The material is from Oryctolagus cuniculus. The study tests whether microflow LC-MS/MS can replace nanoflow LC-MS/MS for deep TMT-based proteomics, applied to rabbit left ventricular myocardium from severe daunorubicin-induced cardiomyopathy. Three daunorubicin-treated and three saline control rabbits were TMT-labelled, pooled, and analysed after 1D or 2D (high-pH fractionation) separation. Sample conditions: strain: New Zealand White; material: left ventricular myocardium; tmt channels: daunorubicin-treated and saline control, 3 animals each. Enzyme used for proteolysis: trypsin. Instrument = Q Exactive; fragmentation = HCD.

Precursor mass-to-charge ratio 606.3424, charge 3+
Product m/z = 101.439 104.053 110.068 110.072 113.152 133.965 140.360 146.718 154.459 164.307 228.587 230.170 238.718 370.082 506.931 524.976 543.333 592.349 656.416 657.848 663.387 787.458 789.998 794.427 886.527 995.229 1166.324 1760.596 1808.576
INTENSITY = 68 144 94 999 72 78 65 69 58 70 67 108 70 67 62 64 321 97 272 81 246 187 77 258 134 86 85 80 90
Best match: (tmt)-VVDLMVHMASK(tmt)E
Confidence in the match: confident
PTMs: a TMT 6/10/11-plex tag on the N-terminus and a TMT 6/10/11-plex tag on K11 | Elemental formula: C74[13C]8H139N17[15N]2O22S2 | Share of listed intensity explained: 66% | Observed mass: 1816.005 Da
Peak labels: imm(H) at 110.072; b3+ at 543.333; b4+ at 656.416; y5+ at 794.427; y4+ at 663.387; b5+ at 787.458; imm(M) at 104.053; b6+ at 886.527; intact tag at 230.170; y3+ at 592.349